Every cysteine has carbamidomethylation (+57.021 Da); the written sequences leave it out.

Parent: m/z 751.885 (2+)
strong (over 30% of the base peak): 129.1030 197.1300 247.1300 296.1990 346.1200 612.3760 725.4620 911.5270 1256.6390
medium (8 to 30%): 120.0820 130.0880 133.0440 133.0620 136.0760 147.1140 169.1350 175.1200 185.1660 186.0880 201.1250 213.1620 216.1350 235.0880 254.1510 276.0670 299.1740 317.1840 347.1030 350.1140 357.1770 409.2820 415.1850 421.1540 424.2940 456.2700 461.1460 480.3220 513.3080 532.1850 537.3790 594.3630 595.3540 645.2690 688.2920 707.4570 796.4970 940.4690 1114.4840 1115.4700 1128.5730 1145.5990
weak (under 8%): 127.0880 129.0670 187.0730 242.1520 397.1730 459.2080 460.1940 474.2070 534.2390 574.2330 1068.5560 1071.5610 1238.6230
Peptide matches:
1. TSKPVVIADCGQIS[+27.9949] | probable
Mods: formylation on S14 | Chemical formula: C63H107N17O23S | Matched intensity: 49% | Source protein: Peptidyl-prolyl cis-trans isomerase CYP19-1 (CYP19-1, Q38900) | Residues: 160-173 | Neutral mass: 1501.755 Da | Stretches of unproven order: T1-K3, P4-V5, I13-S14
Peaks accounted for: 247.1300: y2, 317.1840: b3, 513.3080: b5, 612.3760: b6, 725.4620: b7, 796.4970: b8, 911.5270: b9, 456.2700: b9++, 1071.5610: b10, 1128.5730: b11, 1256.6390: b12, 357.1770: y3-H2O, 415.1850: y4-NH3, 574.2330: y5-H2O, 299.1740: b3-H2O, 594.3630: b6-H2O, 595.3540: b6-NH3, 707.4570: b7-H2O, 1238.6230: b12-H2O, 296.1990: int PVV, 346.1200: int CGQ, 347.1030: int ADC, 409.2820: int PVVI, 424.2940: int KPVV, 459.2080: int CGQI, 461.1460: int DCGQ, 480.3220: int PVVIA, 133.0440: imm(C(cam))

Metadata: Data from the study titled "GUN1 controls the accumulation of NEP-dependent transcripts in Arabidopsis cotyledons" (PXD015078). Taxon: Arabidopsis thaliana. Conditions of this sample: strain: Col-0; genotype: wild type; material: seedlings (cotyledons); treatment: lincomycin; time: 6 days after sowing; extract: soluble protein fraction. Proteolysis was carried out with trypsin. Spectra were acquired on Q Exactive.